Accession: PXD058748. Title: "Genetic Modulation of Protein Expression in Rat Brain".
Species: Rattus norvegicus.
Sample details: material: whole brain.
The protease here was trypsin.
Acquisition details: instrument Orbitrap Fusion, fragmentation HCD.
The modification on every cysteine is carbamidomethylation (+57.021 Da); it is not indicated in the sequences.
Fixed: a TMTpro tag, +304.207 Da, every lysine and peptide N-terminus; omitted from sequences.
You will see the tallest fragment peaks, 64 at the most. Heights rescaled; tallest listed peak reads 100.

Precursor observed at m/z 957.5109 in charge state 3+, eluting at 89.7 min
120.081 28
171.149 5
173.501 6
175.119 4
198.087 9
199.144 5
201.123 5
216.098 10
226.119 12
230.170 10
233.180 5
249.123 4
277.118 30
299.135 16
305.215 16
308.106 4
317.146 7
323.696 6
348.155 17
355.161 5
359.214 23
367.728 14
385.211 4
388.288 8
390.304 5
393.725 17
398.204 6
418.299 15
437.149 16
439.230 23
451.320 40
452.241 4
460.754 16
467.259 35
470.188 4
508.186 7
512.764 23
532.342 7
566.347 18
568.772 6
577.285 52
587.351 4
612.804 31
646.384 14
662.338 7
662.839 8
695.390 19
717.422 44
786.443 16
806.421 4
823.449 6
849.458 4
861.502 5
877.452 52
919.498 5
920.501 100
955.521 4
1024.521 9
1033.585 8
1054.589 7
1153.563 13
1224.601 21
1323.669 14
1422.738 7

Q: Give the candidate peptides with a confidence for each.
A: INNACFEAVVVTNTIPQEDK
Confidence: 0.99

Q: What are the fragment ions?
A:
Imm-F	120.081
internal-VV-CO	171.149
internal-TN-H2O	198.087
internal-VV	199.144
internal-VT	201.123
internal-TN	216.098
internal-PQ	226.119
internal-FE-CO	249.123
internal-FE	277.118
internal-TNT-H2O	299.135
tag ion	305.215
internal-CF	308.106
internal-TNT	317.146
internal-FEA	348.155
internal-PQE	355.161
a(1)	390.304
b(1)	418.299
internal-CFE	437.149
y(1)	451.320
y(5)-NH3^2+	452.241
y(5)^2+	460.754
internal-PQED	470.188
internal-ACFE	508.186
b(2)	532.342
y(2)	566.347
b(3)	646.384
y(3)	695.390
b(4)	717.422
y(4)-NH3	806.421
y(4)	823.449
a(5)	849.458
b(5)	877.452
y(5)	920.501
b(6)	1024.521
y(6)	1033.585
b(7)	1153.563
b(8)	1224.601
b(9)	1323.669
b(10)	1422.738

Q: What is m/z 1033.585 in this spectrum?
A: Assignment for m/z 1033.585: y(6), i.e. the last 6 residues (IPQEDK), charge 1+.

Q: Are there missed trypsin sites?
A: There are none.

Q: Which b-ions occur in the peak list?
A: b1, b2, b3, b4, b5, b6, b7, b8, b9 and b10.

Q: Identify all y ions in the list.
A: y1, y2, y3, y4, y5 and y6.